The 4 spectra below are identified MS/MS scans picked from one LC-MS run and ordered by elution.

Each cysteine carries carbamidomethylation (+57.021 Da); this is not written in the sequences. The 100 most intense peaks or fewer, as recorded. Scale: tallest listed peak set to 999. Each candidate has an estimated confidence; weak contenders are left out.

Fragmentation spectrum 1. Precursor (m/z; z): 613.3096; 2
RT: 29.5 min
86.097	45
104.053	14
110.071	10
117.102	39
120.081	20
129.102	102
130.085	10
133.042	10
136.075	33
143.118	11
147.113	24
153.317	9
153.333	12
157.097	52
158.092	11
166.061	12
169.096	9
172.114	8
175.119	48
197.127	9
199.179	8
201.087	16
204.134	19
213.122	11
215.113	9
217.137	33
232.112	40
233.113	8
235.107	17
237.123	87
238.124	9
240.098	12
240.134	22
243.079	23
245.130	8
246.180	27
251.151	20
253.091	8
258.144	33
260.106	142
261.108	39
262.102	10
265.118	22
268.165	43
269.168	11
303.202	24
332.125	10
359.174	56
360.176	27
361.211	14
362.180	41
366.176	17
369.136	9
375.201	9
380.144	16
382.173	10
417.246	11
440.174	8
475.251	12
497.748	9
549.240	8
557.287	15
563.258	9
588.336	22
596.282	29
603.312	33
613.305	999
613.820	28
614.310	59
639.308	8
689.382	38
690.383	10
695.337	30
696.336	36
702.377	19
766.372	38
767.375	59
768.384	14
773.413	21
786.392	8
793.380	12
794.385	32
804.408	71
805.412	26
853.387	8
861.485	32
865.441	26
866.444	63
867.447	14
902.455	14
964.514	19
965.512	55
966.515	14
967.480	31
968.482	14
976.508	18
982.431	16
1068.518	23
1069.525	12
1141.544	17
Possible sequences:
* GVTYDTGGIDVK as its M+1 isotope: 0.99
Peak annotations: 147.113 [y(1) +K], 246.180 [y(2) +V], 361.211 [y(3) +D], 588.336 [y(6) +GGI], 689.382 [y(7) +T], 804.408 [y(8) +D], 967.480 [y(9) +Y], 1068.518 [y(10) +T], 157.097 [b(2) +GV], 258.144 [b(3) +T], 130.085 [y(1)-NH3], 786.392 [y(8)-H2O], 240.134 [b(3)-H2O], 129.102 [a(2)], 380.144 [TYD internal], 86.097 [imm L/I], 136.075 [imm Y], 690.383 [y(7) isotope], 805.412 [y(8) isotope], 968.482 [y(9) isotope], 1069.525 [y(10) isotope]

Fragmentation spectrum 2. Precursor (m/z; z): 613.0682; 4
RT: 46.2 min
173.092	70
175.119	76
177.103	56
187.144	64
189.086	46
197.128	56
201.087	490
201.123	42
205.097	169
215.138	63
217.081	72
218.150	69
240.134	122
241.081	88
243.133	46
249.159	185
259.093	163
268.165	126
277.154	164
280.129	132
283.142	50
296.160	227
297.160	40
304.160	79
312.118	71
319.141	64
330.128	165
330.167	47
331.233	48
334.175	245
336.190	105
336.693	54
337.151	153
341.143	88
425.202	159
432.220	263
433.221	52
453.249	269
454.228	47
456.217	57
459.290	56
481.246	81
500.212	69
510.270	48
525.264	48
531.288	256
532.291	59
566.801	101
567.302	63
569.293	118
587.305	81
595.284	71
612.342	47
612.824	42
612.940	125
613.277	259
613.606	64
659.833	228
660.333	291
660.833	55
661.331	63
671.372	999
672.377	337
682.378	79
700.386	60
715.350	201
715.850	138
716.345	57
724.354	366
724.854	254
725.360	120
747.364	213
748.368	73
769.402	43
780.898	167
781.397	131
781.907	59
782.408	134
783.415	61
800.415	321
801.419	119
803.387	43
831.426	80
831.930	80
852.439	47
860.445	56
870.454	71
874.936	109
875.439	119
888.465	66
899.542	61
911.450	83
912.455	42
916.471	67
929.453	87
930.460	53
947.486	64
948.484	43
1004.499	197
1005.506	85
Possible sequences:
* EKTDLLSTLEGEKGSLSEVQER as its M+1 isotope: 0.99
Peak annotations: 175.119 [y(1) +R], 304.160 [y(2) +E], 432.220 [y(3) +Q], 531.288 [y(4) +V], 660.333 [y(5) +E], 747.364 [y(6) +S], 860.445 [y(7) +L], 947.486 [y(8) +S], 1004.499 [y(9) +G], 566.801 [y(10) 2+ +K], 659.833 [y(12) 2+ +GE], 724.354 [y(13) 2+ +E], 780.898 [y(14) 2+ +L], 831.426 [y(15) 2+ +T], 874.936 [y(16) 2+ +S], 587.305 [b(5)], 700.386 [b(6) +L], 888.465 [b(8) +ST], 715.350 [y(13)-H2O 2+], 240.134 [b(2)-H2O], 569.293 [b(5)-H2O], 682.378 [b(6)-H2O], 769.402 [b(7)-H2O], 870.454 [b(8)-H2O], 330.167 [TDL internal], 433.221 [y(3) isotope], 532.291 [y(4) isotope], 567.302 [y(10) 2+ isotope], 661.331 [y(5) isotope], 715.850 [y(13)-H2O 2+ isotope], 724.854 [y(13) 2+ isotope], 725.360 [y(13) 2+ 2nd isotope], 748.368 [y(6) isotope], 781.397 [y(14) 2+ isotope], 831.930 [y(15) 2+ isotope], 875.439 [y(16) 2+ isotope], 948.484 [y(8) isotope], 1005.506 [y(9) isotope]

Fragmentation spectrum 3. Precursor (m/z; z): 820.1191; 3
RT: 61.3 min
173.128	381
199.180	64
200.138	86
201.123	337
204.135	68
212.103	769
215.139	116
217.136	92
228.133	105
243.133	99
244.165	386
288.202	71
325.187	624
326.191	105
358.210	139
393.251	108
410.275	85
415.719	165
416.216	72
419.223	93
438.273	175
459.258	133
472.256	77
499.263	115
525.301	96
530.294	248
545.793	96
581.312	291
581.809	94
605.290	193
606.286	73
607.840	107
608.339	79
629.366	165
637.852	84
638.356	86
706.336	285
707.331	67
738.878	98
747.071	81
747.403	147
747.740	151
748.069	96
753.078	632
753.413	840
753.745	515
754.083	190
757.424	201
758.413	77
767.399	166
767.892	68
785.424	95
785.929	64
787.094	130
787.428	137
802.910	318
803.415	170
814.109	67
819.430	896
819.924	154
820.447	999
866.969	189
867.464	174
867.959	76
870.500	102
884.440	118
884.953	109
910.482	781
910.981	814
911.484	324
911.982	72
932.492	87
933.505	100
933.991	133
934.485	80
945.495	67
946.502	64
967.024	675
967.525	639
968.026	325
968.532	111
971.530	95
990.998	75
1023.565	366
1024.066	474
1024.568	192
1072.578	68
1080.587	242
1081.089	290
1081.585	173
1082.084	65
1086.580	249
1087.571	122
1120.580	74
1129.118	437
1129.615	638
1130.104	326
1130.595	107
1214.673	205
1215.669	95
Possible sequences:
* VTPNLLSYQNIKDTLQVATNPK as its M+1 isotope: 0.99
Peak annotations: 244.165 [y(2) +PK], 358.210 [y(3) +N], 459.258 [y(4) +T], 530.294 [y(5) +A], 629.366 [y(6) +V], 757.424 [y(7) +Q], 870.500 [y(8) +L], 1086.580 [y(10) +DT], 1214.673 [y(11) +K], 607.840 [y(11) 2+], 785.424 [y(14) 2+ +QNI], 866.969 [y(15) 2+ +Y], 910.482 [y(16) 2+ +S], 967.024 [y(17) 2+ +L], 1023.565 [y(18) 2+ +L], 1080.587 [y(19) 2+ +N], 1129.118 [y(20) 2+ +P], 753.078 [y(20) 3+], 201.123 [b(2) +VT], 525.301 [b(5) +PNL], 173.128 [a(2)], 814.109 [parent-NH3 3+], 200.138 [NL-CO internal], 212.103 [PN internal], 215.139 [TL internal], 228.133 [NL internal], 325.187 [PNL internal], 438.273 [PNLL internal], 326.191 [PNL internal isotope], 608.339 [y(11) 2+ isotope], 753.413 [y(20) 3+ isotope], 753.745 [y(20) 3+ 2nd isotope], 754.083 [y(20) 3+ 3rd isotope], 785.929 [y(14) 2+ isotope], 867.464 [y(15) 2+ isotope], 867.959 [y(15) 2+ 2nd isotope], 910.981 [y(16) 2+ isotope], 911.484 [y(16) 2+ 2nd isotope], 911.982 [y(16) 2+ 3rd isotope], 967.525 [y(17) 2+ isotope], 968.026 [y(17) 2+ 2nd isotope], 968.532 [y(17) 2+ 3rd isotope], 1024.066 [y(18) 2+ isotope], 1024.568 [y(18) 2+ 2nd isotope], 1081.089 [y(19) 2+ isotope], 1081.585 [y(19) 2+ 2nd isotope], 1082.084 [y(19) 2+ 3rd isotope], 1129.615 [y(20) 2+ isotope], 1215.669 [y(11) isotope]

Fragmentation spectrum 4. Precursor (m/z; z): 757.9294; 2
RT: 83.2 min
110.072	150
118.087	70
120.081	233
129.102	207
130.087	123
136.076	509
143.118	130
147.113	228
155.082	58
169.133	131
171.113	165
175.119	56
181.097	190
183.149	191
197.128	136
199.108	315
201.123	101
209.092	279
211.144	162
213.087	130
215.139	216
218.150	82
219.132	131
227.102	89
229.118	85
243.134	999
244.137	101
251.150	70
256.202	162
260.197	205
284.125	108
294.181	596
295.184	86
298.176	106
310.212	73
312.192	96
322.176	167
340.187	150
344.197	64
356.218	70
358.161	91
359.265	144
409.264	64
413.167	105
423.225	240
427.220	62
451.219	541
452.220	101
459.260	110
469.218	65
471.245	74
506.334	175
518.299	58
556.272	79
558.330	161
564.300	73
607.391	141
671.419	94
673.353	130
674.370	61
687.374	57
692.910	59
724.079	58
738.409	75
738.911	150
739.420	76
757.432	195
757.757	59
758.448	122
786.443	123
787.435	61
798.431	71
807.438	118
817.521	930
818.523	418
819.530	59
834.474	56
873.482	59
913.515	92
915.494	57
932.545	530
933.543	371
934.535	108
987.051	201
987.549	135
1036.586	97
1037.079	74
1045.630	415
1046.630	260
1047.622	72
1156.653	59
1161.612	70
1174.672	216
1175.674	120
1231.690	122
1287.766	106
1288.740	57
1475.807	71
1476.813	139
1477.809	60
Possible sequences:
* EPLELDPLTFVLK as its M+1 isotope: 0.99
Peak annotations: 147.113 [y(1) +K], 260.197 [y(2) +L], 359.265 [y(3) +V], 506.334 [y(4) +F], 817.521 [y(7) +PLT], 409.264 [y(7) 2+], 932.545 [y(8) +D], 1045.630 [y(9) +L], 1174.672 [y(10) +E], 1287.766 [y(11) +L], 692.910 [y(12) 2+ +P], 227.102 [b(2) +EP], 340.187 [b(3) +L], 129.102 [y(1)-H2O], 130.087 [y(1)-NH3], 1156.653 [y(10)-H2O], 209.092 [b(2)-H2O], 322.176 [b(3)-H2O], 451.219 [b(4)-H2O], 564.300 [b(5)-H2O], 199.108 [a(2)], 312.192 [a(3)], 757.432 [parent 2+], 356.218 [LEL internal], 358.161 [ELD internal], 427.220 [DPLT internal], 459.260 [PLTF internal], 471.245 [LELD internal], 558.330 [PLTFV internal], 120.081 [imm F], 452.220 [b(4)-H2O isotope], 818.523 [y(7) isotope], 819.530 [y(7) 2nd isotope], 933.543 [y(8) isotope], 1046.630 [y(9) isotope], 1175.674 [y(10) isotope]

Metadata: The sample was prepared from Psylliodes chrysocephalus. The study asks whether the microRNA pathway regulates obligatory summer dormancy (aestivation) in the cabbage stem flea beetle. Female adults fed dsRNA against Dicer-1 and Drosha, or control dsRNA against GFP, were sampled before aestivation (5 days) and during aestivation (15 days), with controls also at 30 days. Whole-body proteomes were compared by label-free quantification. Sample details: material: whole body, adult females (pool of 4). Enzymatic digestion was performed using trypsin. Which instrument and fragmentation? Q Exactive and HCD.